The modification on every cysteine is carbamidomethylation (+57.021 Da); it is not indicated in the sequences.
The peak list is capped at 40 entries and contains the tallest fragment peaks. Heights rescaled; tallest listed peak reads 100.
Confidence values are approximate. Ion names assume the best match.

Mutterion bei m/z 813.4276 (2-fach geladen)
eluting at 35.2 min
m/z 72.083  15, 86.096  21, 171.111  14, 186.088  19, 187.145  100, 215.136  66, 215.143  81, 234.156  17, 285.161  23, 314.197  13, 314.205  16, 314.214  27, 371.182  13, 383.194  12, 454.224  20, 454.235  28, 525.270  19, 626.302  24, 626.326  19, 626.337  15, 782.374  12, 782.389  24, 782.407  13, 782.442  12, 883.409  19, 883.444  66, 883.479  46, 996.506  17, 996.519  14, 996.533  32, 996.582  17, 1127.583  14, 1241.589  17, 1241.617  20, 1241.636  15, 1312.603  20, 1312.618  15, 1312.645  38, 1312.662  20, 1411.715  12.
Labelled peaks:
- 454.235: y4+
- 525.270: y5+ +A
- 626.326: y6+ +T
- 782.407: y8+ +GV
- 883.444: y9+ +T
- 996.533: y10+ +I
- 1127.583: y11+ +M
- 1241.617: y12+ +N
- 1312.662: y13+ +A
- 1411.715: y14+ +V
- 215.136: b2+ +TL
- 314.205: b3+ +V
- 383.194: y8-NH3++
- 883.479: b9-H2O+
- 187.145: a2+
- 171.111: internal VA
- 186.088: internal AN
- 72.083: immonium V
- 86.096: immonium L/I
Putative IDs:
* TLVANMITGVTAGYSK (very strong)
PTMs: none
Monoisotopic mass: 1624.8494 Da
Precursor error: -5.4 ppm
Intensity explained: 55%
Residues whose order the peaks leave open: T1-L2, G9-V10, G13-K16

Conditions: The origin of the sample is Streptomyces globisporus. The sample: material: mycelium; setting: rhizosphere isolate of wild medicinal plants; medium: ISP-4 broth; time: 3 days growth; extract: intracellular proteins, tryptic digest. Proteolysis was carried out with trypsin. These spectra were measured on TripleTOF 5600.